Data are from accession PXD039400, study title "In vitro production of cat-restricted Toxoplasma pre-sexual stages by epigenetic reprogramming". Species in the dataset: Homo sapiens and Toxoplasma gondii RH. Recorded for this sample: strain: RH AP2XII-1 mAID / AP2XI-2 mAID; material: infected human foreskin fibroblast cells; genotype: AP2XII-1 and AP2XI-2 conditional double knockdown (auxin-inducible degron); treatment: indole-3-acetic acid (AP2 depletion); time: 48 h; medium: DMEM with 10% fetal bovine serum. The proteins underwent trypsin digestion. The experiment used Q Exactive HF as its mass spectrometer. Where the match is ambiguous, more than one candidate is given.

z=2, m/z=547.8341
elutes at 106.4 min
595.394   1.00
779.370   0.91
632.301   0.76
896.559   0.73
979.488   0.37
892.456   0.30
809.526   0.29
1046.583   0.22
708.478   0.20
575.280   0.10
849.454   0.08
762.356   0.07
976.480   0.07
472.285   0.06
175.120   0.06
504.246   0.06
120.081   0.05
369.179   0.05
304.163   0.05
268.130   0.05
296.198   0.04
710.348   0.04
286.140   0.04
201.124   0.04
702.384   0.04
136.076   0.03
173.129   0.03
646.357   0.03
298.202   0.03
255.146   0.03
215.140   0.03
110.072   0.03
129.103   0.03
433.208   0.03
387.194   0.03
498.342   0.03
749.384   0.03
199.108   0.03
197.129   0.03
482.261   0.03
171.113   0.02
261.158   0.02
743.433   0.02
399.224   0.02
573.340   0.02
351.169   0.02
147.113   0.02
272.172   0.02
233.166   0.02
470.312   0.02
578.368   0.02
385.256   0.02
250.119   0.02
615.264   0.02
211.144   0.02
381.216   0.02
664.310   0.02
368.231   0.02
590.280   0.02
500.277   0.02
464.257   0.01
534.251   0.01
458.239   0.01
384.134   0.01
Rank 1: TPSTLPILPR
Certainty: 99%
Formula: C50H87N13O14
Monoisotopic mass: 1093.6495 Da
Precursor error: +3.7 ppm
Intensity explained: 42%
Bond coverage: 8 of 9
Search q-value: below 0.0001
Protein: Cytoadherence-linked asexual protein (BN1205_013470, B6KQU6)
Observed mass: 1093.654 Da
Stretches of unproven order: T1-P2
Identified fragments: a2 171.113; y1 175.120; TL-H2O internal 197.129; b2 199.108; LP internal 211.144; TL internal 215.140; y2-NH3 255.146; b3-H2O 268.130; y2 272.172; b3 286.140; y5++ 298.202; y3-NH3 368.231; b4-H2O 369.179; y3 385.256; PSTL internal 399.224; b5-H2O 482.261; y4 498.342; b5 500.277; y5-NH3 578.368; y5 595.394; y6 708.478; y7 809.526; y8 896.559